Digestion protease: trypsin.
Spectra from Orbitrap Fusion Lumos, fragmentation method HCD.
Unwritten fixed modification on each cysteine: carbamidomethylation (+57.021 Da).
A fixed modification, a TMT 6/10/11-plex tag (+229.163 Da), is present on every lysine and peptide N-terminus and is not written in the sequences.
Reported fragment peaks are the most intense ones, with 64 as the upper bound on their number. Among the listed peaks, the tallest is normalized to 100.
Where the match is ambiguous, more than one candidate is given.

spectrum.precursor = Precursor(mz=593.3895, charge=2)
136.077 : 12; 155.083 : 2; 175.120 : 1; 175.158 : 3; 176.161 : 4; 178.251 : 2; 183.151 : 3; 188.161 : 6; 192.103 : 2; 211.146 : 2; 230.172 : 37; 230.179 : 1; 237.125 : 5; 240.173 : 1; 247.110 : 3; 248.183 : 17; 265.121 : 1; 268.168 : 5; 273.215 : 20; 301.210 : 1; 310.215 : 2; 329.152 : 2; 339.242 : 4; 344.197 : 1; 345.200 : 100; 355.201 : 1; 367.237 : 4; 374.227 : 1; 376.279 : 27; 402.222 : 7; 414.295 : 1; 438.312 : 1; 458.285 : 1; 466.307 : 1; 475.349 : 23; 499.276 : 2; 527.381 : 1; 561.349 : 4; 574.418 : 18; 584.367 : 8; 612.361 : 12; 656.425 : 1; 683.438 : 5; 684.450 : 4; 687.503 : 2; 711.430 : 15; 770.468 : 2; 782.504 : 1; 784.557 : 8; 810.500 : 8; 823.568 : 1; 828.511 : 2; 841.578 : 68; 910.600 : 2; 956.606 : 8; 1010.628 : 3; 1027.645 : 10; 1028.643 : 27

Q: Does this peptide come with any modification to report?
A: Yes, the peptide is modified: deamidation on N1.

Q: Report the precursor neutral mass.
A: The value is 1184.764 Da, the product of (m/z − 1.00728) and 2.

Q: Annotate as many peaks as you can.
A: {"376.279": "y1+ +K", "475.349": "y2+ +V", "574.418": "y3+ +V", "687.503": "y4+ +I", "784.557": "y5+ +P", "841.578": "y6+ +G", "345.200": "b1+ +N[Deamidated]", "402.222": "b2+ +G", "499.276": "b3+ +P", "612.361": "b4+ +I", "711.430": "b5+ +V", "810.500": "b6+ +V", "374.227": "a2+", "584.367": "a4+", "683.438": "a5+", "782.504": "a6+", "155.083": "internal GP", "183.151": "internal PI-CO", "211.146": "internal PI", "268.168": "internal GPI", "310.215": "internal PIV", "367.237": "internal GPIV", "230.172": "intact tag"}

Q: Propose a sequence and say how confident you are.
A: N[Deamidated]GPIVVK
Match probability: 0.99

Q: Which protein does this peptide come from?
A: Urocanate reductase (Dhaf_3960, B8FSI5), residues 53 to 59.

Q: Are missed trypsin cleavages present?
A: Zero.